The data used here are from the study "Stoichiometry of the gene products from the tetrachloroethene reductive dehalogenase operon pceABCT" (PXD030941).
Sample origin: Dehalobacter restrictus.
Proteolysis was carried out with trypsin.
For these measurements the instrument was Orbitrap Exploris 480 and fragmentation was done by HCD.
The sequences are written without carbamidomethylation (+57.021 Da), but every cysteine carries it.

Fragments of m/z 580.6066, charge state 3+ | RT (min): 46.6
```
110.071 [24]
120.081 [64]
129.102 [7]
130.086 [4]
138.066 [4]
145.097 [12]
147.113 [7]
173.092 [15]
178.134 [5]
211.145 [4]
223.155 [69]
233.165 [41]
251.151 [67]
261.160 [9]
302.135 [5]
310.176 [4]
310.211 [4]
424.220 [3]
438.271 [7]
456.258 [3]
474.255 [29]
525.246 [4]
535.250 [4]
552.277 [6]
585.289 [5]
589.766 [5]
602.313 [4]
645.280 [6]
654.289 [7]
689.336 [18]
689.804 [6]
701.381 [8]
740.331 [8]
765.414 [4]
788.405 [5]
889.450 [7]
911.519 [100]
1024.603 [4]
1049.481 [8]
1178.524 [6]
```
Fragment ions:
147.113 y1
310.176 y2
424.220 y3
552.277 y4
689.336 y5
788.405 y6
889.450 y7
1049.481 y8
525.246 y8(2+)
1178.524 y9
589.766 y9(2+)
654.289 y10(2+)
689.804 y11(2+)
740.331 y12(2+)
261.160 b2
129.102 y1-18
130.086 y1-17
535.250 y4-17
645.280 y10-18(2+)
233.165 a2
145.097 internal-TA-28
173.092 internal-TA
302.135 internal-TAE
110.071 H immonium
120.081 F immonium
Best candidate: FLTAEECTVHQNYK
Probability: 0.99
Molecular formula: C76H114N20O25S
Theoretical neutral mass: 1738.7985 Da
Bond coverage: 12 of 13
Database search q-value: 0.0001
From protein: Probable nitronate monooxygenase (fabK, A0A857DJP4)
Residues: 195-208
Precursor neutral mass: 1738.798 Da
Residues whose order the peaks leave open: F1-L2
Probable co-eluting peptide: HLPIVQPTEK, 2+, precursor 581.33. Ions: b2 251.151, y4 474.255, y5 602.313, y6 701.381, y8 911.519, y9 1024.603